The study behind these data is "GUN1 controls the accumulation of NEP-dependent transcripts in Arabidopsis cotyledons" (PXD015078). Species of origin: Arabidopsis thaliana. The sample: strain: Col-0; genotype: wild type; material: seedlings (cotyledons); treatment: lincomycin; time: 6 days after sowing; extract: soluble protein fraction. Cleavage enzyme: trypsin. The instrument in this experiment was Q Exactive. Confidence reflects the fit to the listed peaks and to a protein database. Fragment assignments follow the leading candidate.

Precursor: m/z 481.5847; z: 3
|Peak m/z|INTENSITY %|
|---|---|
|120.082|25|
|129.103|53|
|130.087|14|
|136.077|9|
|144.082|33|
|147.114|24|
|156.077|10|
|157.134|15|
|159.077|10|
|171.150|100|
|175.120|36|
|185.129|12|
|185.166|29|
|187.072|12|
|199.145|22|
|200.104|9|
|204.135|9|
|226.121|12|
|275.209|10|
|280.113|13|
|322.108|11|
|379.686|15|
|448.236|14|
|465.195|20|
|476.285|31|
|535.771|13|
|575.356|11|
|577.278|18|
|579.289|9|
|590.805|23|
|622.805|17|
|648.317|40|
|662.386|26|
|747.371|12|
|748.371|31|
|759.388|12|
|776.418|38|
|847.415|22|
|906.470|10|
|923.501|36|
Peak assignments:
147.114 → y1
275.209 → y2
476.285 → y4
575.356 → y5
662.386 → y6
776.418 → y7
923.501 → y8
535.771 → y9^2
579.289 → y10^2
622.805 → y11^2
199.145 → b2
129.103 → y1-18
130.087 → y1-17
906.470 → y8-17
590.805 → y11-64^2
171.150 → a2
322.108 → internal SSM(ox)
120.082 → imm F
Top hit: VVSSM(ox)FNSVSNKK
Estimated confidence: 0.99
Next best: nothing close
Modifications: oxidation on M5 | Molecular formula: C61H103N17O21S | Calculated monoisotopic mass: 1441.7235 Da | Precursor mass error: +6.1 ppm | Intensity explained: 54% | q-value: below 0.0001 | Precursor neutral mass: 1441.732 Da | Stretches of unproven order: S10-N11